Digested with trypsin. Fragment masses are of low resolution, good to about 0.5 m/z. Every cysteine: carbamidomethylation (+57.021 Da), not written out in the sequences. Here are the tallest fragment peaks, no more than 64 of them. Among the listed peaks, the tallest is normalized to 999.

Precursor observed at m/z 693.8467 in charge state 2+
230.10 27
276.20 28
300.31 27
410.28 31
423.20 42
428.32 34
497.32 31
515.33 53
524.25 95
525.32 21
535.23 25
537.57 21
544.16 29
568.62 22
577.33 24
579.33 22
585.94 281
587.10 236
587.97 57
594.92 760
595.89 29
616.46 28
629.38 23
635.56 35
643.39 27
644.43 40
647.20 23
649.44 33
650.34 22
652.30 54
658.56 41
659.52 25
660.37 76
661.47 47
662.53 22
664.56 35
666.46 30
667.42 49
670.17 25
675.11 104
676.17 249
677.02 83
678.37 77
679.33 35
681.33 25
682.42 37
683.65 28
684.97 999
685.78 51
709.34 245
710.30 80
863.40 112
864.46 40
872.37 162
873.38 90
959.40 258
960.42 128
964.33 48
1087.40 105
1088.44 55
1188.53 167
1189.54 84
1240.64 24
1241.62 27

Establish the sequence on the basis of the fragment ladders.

Precursor neutral mass is 1385.679 Da (m/z 693.8467, charge state 2+).

The y series is read from the C-terminus and starts from water plus a proton (19.018):
y2 276.20: +257.18 = maybe A + W, or C(+57.02) + P, or E + K/Q, or R + T; order not shown
y3 423.20: +147.00 = F
y4 524.25: +101.05 = T
y5 652.30: +128.05 = K/Q
y6 709.34: +57.04 = G
y7 872.37: +163.03 = Y
y8 959.40: +87.03 = S
y9 1087.40: +128.00 = K/Q
y10 1188.53: +101.13 = T
Whole peptide (MH+) minus the last y ion: 198.16 = maybe P + T, or V + V; order not shown

In the b series, reading runs from the N-terminus and begins at a proton (1.007):
b ion 300.31: +299.30 = maybe L/I + W; order not shown
b ion 428.32: +128.01 = K/Q
b ion 515.33: +87.01 = S
b ion 678.37: +163.04 = Y
b ion 863.40: +185.03 = maybe A + N, or G + K/Q; order not shown
b ion 964.33: +100.93 = T
b ion 1240.64: +276.31 = maybe E + F, or E + M(+15.99), or L/I + Y; order not shown
Gap from the last b ion to MH+ - H2O: 128.04 = K/Q

Joining the ladders at b 1240.64 and y 276.20: 129.15 = E

Result: [198.16 Da]T(K/Q)SYG(K/Q)TFE(K/Q), incomplete where a mass is shown.

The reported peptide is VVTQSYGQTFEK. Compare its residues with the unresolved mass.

The gap of 198.16 is VV, calculated 198.137.
Peptide mass: 1385.683 Da (calculated).

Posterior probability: 0.99
Fragment matches: y2 at 276.20; b3 at 300.31; b4-H2O at 410.28; y3 at 423.20; b4 at 428.32; b5-H2O at 497.32; b5 at 515.33; y4 at 524.25; y4 13C at 525.32; y10-H2O^2 at 585.94; y10^2 at 594.92; y11^2 at 644.43; y5 at 652.30; b6-H2O at 660.37; b6 at 678.37; b6 13C at 679.33; prec-H2O^2 at 684.97; y6 at 709.34; y6 13C at 710.30; b8 at 863.40; b8 13C at 864.46; y7 at 872.37; y7 13C at 873.38; y8 at 959.40; y8 13C at 960.42; b9 at 964.33; y9 at 1087.40; y9 13C at 1088.44; y10 at 1188.53; y10 13C at 1189.54; b11 at 1240.64